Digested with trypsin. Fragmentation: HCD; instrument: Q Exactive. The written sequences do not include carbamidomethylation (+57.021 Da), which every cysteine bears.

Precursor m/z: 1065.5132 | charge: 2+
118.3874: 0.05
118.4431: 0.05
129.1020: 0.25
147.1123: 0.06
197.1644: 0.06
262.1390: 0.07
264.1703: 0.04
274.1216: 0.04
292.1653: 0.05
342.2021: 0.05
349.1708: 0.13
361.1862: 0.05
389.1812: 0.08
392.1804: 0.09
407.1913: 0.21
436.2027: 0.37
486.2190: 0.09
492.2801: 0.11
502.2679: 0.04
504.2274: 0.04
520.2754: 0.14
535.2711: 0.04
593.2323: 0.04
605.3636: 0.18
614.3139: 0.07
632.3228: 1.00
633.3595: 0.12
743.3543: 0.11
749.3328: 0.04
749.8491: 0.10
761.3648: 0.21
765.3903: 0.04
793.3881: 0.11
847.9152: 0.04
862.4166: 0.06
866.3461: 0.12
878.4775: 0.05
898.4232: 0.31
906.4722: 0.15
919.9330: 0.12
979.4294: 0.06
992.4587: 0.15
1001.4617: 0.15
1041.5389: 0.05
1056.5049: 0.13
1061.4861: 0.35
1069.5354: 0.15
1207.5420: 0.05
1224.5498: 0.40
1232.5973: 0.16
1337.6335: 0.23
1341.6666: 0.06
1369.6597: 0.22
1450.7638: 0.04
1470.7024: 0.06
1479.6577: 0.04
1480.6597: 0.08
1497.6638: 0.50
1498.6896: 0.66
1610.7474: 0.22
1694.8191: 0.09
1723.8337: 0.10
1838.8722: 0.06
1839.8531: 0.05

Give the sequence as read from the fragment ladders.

Precursor at m/z 1065.5132 and 2+, hence neutral mass 2129.012 Da.

From a start of water plus a proton (19.018), the y ions read from the C-terminal end:
y1 147.1123: +128.0945 = K
y2 262.1390: +115.0267 = D
y3 349.1708: +87.0318 = S
y4 436.2027: +87.0319 = S
y5 535.2711: +99.0684 = V
y6 632.3228: +97.0517 = P
y7 761.3648: +129.0420 = E
y8 898.4232: +137.0584 = H
y9 1061.4861: +163.0629 = Y
y10 1224.5498: +163.0637 = Y
y11 1337.6335: +113.0837 = L/I
y12 1497.6638: +160.0303 = C(+57.02)
y13 1610.7474: +113.0836 = L/I
y14 1723.8337: +113.0863 = L/I
y15 1838.8722: +115.0385 = D
From the last y ion to the intact peptide (MH+): 291.15 = a gap consistent with K + Y

With a proton (1.007) as the starting point, the b ladder from the N-terminus reads:
b2 292.1653: +291.1580 = a gap consistent with K + Y
b3 407.1913: +115.0260 = D
b4 520.2754: +113.0841 = L/I
b5 633.3595: +113.0841 = L/I
b6 793.3881: +160.0286 = C(+57.02)
b7 906.4722: +113.0841 = L/I
b8 1069.5354: +163.0632 = Y
b9 1232.5973: +163.0619 = Y
b10 1369.6597: +137.0624 = H
b11 1498.6896: +129.0299 = E
b13 1694.8191: +196.1295 = a gap consistent with P + V

These steps get as far as <291.1580>DLLCLYYHEPVSSDK, leaving the gaps open. L = Leu or Ile.

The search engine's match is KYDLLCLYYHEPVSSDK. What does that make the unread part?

- KY: calculated 291.158, observed 291.1580
The whole peptide comes to 2129.014 Da, against 2129.012 measured.

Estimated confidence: confident, 99%
Fragment ions: 129.10 = y1-H2O; 147.11 = y1; 262.14 = y2; 264.17 = a2; 274.12 = int(LC); 292.17 = b2; 342.20 = int(DLL); 349.17 = y3; 389.18 = b3-H2O; 392.18 = int(YDL); 407.19 = b3; 436.20 = y4; 486.22 = int(PVSSD); 492.28 = a4; 502.27 = b4-H2O; 520.28 = b4; 535.27 = y5; 593.23 = int(YYHE); 605.36 = a5; 614.31 = y6-H2O; 632.32 = y6; 633.36 = b5; 743.35 = y7-H2O; 749.33 = y12(2+); 749.85 = b11(2+); 761.36 = y7; 765.39 = a6; 793.39 = b6; 847.92 = b13(2+); 862.42 = y14(2+); 878.48 = a7; 898.42 = y8; 906.47 = b7; 919.93 = y15(2+); 992.46 = b16(2+); 1001.46 = y16(2+); 1041.54 = a8; 1056.50 = precursor-H2O(2+); 1061.49 = y9; 1069.54 = b8; 1224.55 = y10; 1232.60 = b9; 1337.63 = y11; 1341.67 = a10; 1369.66 = b10; 1470.70 = a11; 1479.66 = y12-H2O; 1497.66 = y12; 1498.69 = b11; 1610.75 = y13; 1694.82 = b13; 1723.83 = y14; 1838.87 = y15